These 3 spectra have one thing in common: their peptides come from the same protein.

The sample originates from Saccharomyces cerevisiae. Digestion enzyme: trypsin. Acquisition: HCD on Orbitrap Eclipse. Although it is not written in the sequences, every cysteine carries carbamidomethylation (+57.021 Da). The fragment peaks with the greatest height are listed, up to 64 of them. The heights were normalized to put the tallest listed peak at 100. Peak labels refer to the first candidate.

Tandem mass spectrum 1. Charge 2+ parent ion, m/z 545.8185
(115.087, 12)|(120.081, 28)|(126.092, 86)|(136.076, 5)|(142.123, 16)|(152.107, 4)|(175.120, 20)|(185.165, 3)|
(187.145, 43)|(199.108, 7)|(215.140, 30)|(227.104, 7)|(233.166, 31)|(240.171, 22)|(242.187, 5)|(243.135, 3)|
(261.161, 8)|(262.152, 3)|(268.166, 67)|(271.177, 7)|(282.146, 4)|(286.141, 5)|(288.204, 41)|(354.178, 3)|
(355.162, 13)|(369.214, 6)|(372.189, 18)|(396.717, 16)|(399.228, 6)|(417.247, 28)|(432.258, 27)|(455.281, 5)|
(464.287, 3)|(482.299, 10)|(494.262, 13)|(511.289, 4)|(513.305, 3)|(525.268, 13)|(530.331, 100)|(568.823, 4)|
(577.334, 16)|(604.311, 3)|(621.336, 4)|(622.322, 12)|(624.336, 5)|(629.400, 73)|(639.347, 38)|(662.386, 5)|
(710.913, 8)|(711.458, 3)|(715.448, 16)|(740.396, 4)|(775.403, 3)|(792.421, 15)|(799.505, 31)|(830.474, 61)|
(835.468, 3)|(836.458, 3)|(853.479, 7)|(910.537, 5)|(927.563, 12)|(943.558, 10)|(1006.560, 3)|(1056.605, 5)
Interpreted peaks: imm F (120.08); imm K(ac)-NH3 (126.09); y1 (175.12); a2 (233.17); b2 (261.16); y2 (262.15); y4 (432.26); y6 (715.45); y7 (830.47); y8 (943.56)
Suggested sequence: FLDK[+42.0106]LGLSR, confident

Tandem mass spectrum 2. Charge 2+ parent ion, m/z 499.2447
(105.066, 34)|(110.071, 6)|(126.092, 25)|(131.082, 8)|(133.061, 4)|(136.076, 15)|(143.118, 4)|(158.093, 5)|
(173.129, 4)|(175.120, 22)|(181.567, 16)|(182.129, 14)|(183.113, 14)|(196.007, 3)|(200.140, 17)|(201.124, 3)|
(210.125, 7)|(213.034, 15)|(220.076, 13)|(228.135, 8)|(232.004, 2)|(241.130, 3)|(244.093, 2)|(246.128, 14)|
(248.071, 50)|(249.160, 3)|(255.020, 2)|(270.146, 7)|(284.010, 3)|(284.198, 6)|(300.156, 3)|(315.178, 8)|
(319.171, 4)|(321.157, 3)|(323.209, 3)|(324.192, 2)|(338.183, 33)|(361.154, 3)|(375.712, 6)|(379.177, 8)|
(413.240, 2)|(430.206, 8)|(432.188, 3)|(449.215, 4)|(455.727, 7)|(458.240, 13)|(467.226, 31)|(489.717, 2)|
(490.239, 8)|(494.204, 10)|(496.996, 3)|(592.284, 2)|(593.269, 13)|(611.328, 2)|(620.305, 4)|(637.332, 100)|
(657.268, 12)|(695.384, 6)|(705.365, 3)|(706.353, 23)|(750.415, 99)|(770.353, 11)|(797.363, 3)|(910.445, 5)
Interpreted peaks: imm K(ac)-NH3 (126.09); imm Y (136.08); imm K(ac) (143.12); y1-NH3 (158.09); y1 (175.12); a2 (220.08); b2 (248.07); internal IK[+42.0106] (284.20); internal K[+42.0106]E (300.16); y4++ (319.17); y2-NH3 (321.16); y2 (338.18); b3 (361.15); y5++ (375.71); internal IK[+42.0106]E (413.24); y3-H2O (449.22); y6++ (455.73); y3 (467.23); precursor-H2O++ (490.24); y4-NH3 (620.31); y4 (637.33); y5 (750.42); y6 (910.45)
Suggested sequence: SCIK[+42.0106]EYR, confident

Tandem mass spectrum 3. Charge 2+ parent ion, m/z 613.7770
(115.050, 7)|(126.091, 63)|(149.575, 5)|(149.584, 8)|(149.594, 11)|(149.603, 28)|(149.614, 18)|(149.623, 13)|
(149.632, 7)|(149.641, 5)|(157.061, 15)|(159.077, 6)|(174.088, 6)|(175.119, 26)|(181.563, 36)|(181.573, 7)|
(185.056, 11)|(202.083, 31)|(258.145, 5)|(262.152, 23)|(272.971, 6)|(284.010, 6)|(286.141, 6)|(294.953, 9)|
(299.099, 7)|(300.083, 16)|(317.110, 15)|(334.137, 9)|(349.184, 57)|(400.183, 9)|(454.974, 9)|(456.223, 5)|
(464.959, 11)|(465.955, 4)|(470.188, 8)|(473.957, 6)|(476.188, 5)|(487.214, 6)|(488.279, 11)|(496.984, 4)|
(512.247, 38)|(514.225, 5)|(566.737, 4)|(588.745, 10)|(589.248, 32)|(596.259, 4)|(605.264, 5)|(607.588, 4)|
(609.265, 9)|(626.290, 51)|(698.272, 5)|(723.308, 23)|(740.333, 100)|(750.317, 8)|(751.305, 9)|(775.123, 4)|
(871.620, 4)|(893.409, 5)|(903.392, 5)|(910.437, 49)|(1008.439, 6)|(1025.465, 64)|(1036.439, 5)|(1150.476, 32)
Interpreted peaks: imm K(ac)-NH3 (126.09); a2 (174.09); y1 (175.12); b2-NH3 (185.06); b2 (202.08); internal DK[+42.0106]-CO (258.15); y2 (262.15); internal DK[+42.0106] (286.14); b3-H2O (299.10); b3-NH3 (300.08); b3 (317.11); y3 (349.18); internal NDK[+42.0106] (400.18); b4-NH3 (470.19); b4 (487.21); y4 (512.25); internal NDK[+42.0106]N (514.23); precursor-NH3++ (605.26); y5-NH3 (609.27); y5 (626.29); b6-NH3 (698.27); y6-NH3 (723.31); y6 (740.33); y7-NH3 (893.41); y7 (910.44); y8-NH3 (1008.44); y8 (1025.47)
Suggested sequence: SNDK[+42.0106]NNYSSR, confident

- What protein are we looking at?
  ATP-dependent RNA helicase MSS116, mitochondrial (MSS116, P15424).

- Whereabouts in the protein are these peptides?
  SCIKEYR (539-545), FLDKLGLSR (576-584), SNDKNNYSSR (650-659).

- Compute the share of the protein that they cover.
  26 of 664 residues covered (4%).